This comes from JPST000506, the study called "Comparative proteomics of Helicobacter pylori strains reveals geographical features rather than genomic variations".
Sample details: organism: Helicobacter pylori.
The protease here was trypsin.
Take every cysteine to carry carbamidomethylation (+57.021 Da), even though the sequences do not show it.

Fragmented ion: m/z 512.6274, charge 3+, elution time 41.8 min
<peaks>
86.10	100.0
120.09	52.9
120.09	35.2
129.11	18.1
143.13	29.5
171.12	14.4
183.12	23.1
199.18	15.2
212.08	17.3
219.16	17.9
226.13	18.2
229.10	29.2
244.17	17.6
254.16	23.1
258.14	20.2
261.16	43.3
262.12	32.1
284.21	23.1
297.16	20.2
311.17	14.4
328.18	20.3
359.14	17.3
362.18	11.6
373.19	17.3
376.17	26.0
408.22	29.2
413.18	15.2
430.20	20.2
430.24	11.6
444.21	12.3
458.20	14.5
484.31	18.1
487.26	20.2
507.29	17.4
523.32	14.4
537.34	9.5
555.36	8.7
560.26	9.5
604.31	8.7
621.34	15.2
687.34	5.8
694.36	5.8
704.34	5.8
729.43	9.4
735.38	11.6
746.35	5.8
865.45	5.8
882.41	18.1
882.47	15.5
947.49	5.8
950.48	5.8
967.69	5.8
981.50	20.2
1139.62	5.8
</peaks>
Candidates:
- GLLLSAVFNNVFNK 0.99
Modified residues: none; Calculated mass: 1534.8508 Da; Error: +6.2 ppm; Bond coverage: 11 of 13; Neutral mass: 1534.860 Da; Residues whose order the peaks leave open: G1-L2, N13-K14
Explained peaks: {"y2": 261.16, "y3": 408.22, "FNN internal": 376.17, "b3": 284.21, "SAV internal": 258.14, "y8": 981.50, "b5": 484.31, "y4": 507.29, "y7": 882.47, "y5": 621.34, "b2": 171.12, "y5++": 311.17, "y6": 735.38, "b6-H2O": 537.34, "b6": 555.36, "y5-NH3": 604.31, "y7-NH3": 865.45, "y10": 1139.62}